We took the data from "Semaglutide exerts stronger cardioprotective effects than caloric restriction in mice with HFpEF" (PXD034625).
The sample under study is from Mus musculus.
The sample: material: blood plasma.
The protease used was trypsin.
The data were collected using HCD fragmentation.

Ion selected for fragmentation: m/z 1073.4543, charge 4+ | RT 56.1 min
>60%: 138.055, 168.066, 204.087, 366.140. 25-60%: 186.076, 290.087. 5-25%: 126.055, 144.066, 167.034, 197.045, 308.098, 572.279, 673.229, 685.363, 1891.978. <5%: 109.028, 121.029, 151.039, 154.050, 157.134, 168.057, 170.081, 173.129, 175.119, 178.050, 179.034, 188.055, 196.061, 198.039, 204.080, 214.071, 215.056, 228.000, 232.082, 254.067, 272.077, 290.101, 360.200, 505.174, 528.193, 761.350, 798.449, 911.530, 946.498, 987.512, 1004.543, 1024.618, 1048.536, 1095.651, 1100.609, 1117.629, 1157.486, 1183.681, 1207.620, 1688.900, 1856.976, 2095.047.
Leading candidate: YTGN(HexNAc5Hex6NeuGc2)ASALLILPDQGR
Chance of being right: 0.90
Modifications: an N-glycan of composition HexNAc5Hex6NeuGc2 on N4
Molecular formula: C172H280N28O97
Matched intensity: 86%
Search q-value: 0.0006
Measured neutral mass: 4289.788 Da
Order taken from the database: Y1-S6, P12-D13, Q14-G15
Assignments: 138.055 -> HexNAc fragment, 144.066 -> HexNAc fragment, 168.066 -> HexNAc-2H2O, 175.119 -> y1+, 186.076 -> HexNAc-H2O, 204.087 -> HexNAc, 290.087 -> NeuGc-H2O, 308.098 -> NeuGc, 360.200 -> y3+, 366.140 -> HexHexNAc, 528.193 -> Hex2HexNAc, 572.279 -> y5+, 685.363 -> y6+, 761.350 -> b8-NH3+, 798.449 -> y7+, 911.530 -> y8+, 946.498 -> Y1++, 987.512 -> b10-NH3+, 1004.543 -> b10+, 1024.618 -> y9+, 1095.651 -> y10+, 1100.609 -> b11-NH3+, 1117.629 -> b11+, 1688.900 -> Y0+, 1891.978 -> Y1+, 2095.047 -> Y2+